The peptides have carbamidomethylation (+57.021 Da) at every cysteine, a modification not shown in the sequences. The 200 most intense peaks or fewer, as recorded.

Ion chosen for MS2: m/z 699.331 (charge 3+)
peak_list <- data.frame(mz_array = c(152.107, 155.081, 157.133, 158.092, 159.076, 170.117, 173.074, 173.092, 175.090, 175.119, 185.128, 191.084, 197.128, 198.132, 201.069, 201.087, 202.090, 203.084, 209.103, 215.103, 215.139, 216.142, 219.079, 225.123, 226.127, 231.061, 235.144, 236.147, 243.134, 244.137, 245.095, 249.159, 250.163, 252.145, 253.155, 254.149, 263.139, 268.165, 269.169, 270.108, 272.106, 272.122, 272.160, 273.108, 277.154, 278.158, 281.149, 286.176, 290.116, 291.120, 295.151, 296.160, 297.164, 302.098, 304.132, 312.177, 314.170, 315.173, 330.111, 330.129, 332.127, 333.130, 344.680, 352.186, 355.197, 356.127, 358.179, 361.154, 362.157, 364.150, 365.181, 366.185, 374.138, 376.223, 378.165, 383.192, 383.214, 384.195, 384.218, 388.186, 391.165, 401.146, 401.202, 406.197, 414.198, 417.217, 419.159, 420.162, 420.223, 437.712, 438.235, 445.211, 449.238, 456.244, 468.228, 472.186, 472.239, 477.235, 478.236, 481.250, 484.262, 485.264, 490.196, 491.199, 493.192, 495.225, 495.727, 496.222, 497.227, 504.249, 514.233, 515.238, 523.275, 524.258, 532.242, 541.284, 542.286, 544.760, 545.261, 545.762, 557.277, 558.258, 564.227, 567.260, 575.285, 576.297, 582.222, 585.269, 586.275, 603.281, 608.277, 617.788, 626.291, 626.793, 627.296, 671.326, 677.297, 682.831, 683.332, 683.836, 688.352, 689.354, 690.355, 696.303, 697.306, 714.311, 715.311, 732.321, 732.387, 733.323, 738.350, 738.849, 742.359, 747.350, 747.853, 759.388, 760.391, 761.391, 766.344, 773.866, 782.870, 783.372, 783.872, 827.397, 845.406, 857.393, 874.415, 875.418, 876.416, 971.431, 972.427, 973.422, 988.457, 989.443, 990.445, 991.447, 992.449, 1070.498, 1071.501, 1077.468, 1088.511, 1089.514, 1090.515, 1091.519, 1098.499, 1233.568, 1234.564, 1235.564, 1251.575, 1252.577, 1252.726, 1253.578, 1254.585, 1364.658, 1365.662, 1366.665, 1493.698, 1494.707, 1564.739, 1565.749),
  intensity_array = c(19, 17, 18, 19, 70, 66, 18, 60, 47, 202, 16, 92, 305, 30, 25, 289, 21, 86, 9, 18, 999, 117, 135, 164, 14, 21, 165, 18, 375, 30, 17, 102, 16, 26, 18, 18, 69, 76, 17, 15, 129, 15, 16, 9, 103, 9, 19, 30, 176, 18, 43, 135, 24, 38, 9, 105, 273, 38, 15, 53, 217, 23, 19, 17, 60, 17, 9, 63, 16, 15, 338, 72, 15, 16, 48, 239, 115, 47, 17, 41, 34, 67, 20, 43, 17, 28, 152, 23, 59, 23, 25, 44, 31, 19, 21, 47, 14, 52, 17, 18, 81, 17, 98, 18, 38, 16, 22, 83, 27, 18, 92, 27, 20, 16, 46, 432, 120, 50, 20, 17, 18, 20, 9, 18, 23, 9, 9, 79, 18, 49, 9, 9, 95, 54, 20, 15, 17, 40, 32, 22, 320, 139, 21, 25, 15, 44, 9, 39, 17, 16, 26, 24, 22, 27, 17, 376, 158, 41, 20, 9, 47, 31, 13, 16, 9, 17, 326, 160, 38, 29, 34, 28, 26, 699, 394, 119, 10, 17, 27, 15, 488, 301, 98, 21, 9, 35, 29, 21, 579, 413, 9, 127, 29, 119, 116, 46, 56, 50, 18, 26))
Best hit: ELASMAEIYVN[+0.9840]DAFGTAHR
Certainty: 0.99
Formula: C91H138N24O31S
Monoisotopic mass: 2094.9681 Da
Matched intensity: 86%
Cleavages seen: 17 of 18
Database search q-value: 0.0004
Organism: Acetivibrio thermocellus
Marked peaks:
155.081 int(TA-H2O)
157.133 int(LA-CO)
158.092 y1-NH3
159.076 int(AS)
173.092 int(TA)
175.090 int(MA-CO)
175.119 y1
185.128 int(LA)
191.084 int(SM-CO)
201.069 int(SM-H2O)
201.087 int(AE)
202.090 int(AE) isotope
203.084 int(MA)
209.103 int(AH)
215.103 int(VN[+0.9840])
215.139 a2
216.142 a2 isotope
219.079 int(SM)
225.123 b2-H2O
226.127 b2-H2O isotope
231.061 int(N[+0.9840]D)
235.144 int(YV-CO)
236.147 int(YV-CO) isotope
243.134 b2
244.137 b2 isotope
249.159 int(IY-CO)
250.163 int(IY-CO) isotope
254.149 int(LAS-H2O)
263.139 int(YV)
272.106 int(ASM-H2O)
272.160 int(LAS)
273.108 int(ASM-H2O) isotope
277.154 int(IY)
278.158 int(IY) isotope
286.176 a3
290.116 int(ASM)
291.120 int(ASM) isotope
295.151 y2-NH3
296.160 b3-H2O
297.164 b3-H2O isotope
302.098 int(N[+0.9840]DA)
312.177 y2
314.170 b3
315.173 b3 isotope
330.129 int(VN[+0.9840]D)
332.127 int(MAE)
333.130 int(MAE) isotope
344.680 y6 2+
361.154 int(ASMA)
362.157 int(ASMA) isotope
376.223 int(IYV)
378.165 int(YVN[+0.9840])
383.192 b4-H2O
383.214 y3
384.195 b4-H2O isotope
384.218 y3 isotope
388.186 int(EIY-H2O)
401.202 b4
406.197 int(EIY)
419.159 int(SMAE)
420.162 int(SMAE) isotope
437.712 y8 2+
445.211 int(MAEI)
477.235 int(AEIY)
478.236 int(AEIY) isotope
484.262 y4
485.264 y4 isotope
493.192 int(YVN[+0.9840]D)
495.225 y9 2+
504.249 a5
514.233 b5-H2O
515.238 b5-H2O isotope
523.275 y5-H2O
524.258 y5-NH3
532.242 b5
541.284 y5
542.286 y5 isotope
544.760 y10 2+
545.261 y10 2+ isotope
545.762 y10 2+ 2nd isotope
575.285 a6
585.269 b6-H2O
586.275 b6-H2O isotope
603.281 b6
626.291 y11 2+
626.793 y11 2+ isotope
627.296 y11 2+ 2nd isotope
671.326 y6-NH3
682.831 y12 2+
683.332 y12 2+ isotope
683.836 y12 2+ 2nd isotope
688.352 y6
689.354 y6 isotope
690.355 y6 2nd isotope
714.311 b7-H2O
715.311 b7-H2O isotope
732.321 b7
733.323 b7 isotope
738.350 y13-H2O 2+
738.849 y13-H2O 2+ isotope
742.359 y7-NH3
747.350 y13 2+
747.853 y13 2+ isotope
759.388 y7
760.391 y7 isotope
761.391 y7 2nd isotope
773.866 y14-H2O 2+
782.870 y14 2+
783.372 y14 2+ isotope
783.872 y14 2+ 2nd isotope
827.397 b8-H2O
845.406 b8
857.393 y8-NH3
874.415 y8
875.418 y8 isotope
876.416 y8 2nd isotope
971.431 y9-H2O
972.427 y9-H2O isotope
973.422 y9-H2O 2nd isotope
989.443 y9
990.445 y9 isotope
991.447 y9 2nd isotope
992.449 y9 3rd isotope
1070.498 y10-H2O
1088.511 y10
1089.514 y10 isotope
1090.515 y10 2nd isotope
1091.519 y10 3rd isotope
1233.568 y11-H2O
1234.564 y11-H2O isotope
1235.564 y11-H2O 2nd isotope
1251.575 y11
1252.577 y11 isotope
1253.578 y11 2nd isotope
1254.585 y11 3rd isotope
1364.658 y12
1365.662 y12 isotope
1366.665 y12 2nd isotope
1493.698 y13
1494.707 y13 isotope
1564.739 y14
1565.749 y14 isotope

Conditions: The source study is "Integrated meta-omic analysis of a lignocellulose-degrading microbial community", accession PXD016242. Sample conditions: organism: SEM1b microbial consortium (Ruminiclostridium thermocellum, Coprothermobacter proteolyticus, Methanothermobacter thermautotrophicus and others); material: cells from culture; medium: spruce cellulose medium; time: 13 h. The peptides result from digestion with trypsin. Instrument: Q Exactive, HCD.